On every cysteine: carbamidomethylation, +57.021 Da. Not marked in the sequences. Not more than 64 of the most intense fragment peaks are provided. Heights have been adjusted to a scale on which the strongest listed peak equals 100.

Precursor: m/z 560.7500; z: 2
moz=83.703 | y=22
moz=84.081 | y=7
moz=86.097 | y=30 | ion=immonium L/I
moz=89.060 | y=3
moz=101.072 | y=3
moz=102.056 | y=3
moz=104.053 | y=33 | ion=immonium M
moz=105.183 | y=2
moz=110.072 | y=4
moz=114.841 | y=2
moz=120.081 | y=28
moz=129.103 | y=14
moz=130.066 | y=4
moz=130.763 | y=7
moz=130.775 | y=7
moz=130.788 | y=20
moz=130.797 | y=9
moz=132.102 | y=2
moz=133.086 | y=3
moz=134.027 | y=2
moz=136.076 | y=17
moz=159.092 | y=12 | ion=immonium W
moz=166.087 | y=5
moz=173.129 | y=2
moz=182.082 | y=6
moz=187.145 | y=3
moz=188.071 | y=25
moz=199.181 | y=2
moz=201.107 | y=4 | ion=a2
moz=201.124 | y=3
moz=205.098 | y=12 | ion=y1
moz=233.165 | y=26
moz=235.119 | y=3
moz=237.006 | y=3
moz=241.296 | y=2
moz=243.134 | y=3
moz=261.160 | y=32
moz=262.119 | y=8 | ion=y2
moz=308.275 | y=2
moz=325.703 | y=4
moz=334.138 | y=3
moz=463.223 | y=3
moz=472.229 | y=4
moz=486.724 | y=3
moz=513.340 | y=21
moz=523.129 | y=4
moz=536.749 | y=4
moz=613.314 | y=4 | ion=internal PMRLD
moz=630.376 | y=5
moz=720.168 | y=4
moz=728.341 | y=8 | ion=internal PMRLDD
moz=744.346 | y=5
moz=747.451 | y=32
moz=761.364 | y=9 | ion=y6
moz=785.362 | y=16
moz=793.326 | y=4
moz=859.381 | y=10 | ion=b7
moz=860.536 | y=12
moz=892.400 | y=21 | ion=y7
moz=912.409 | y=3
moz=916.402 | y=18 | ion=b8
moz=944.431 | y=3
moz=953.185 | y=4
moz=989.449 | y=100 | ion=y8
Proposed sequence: MPMRLDDGW
Est. probability: 0.99
Mods: none | Calculated mass: 1119.4841 Da | Source protein: Cilia- and flagella-associated protein 20 (CFAP20, Q9Y6A4) | Protein positions: 121-129 | Protein's organism: Homo sapiens

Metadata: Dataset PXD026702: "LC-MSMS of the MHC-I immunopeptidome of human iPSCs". Derived from Homo sapiens. No protease step here; the peptides were measured undigested. What were the spectra measured on? Q Exactive HF.